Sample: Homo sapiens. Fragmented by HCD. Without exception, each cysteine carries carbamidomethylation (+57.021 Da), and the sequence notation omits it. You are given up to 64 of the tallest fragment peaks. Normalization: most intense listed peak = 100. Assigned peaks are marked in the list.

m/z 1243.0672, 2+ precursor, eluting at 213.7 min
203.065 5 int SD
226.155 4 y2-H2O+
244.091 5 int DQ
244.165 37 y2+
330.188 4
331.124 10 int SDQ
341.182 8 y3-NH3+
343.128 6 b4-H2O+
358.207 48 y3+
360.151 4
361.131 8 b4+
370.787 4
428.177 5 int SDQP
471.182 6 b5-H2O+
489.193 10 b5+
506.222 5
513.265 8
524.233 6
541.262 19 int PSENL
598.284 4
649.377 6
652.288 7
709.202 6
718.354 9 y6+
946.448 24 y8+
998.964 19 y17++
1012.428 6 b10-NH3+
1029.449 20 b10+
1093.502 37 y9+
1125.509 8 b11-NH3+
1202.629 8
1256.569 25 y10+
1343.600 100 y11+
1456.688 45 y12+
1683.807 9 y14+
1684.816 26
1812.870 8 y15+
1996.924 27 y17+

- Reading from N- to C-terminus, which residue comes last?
  It is lysine (K).

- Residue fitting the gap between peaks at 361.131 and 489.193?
  Gap of 128.062 observed, consistent with residue mass 128.059 for glutamine (Q).

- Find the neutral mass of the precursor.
  Computed: 2484.120 Da. Method: (m/z − 1.00728) × 2.

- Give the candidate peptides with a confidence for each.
  - SASDQPSENLISYFNNCTVNPK 99%

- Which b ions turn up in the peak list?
  b4, b5 and b10.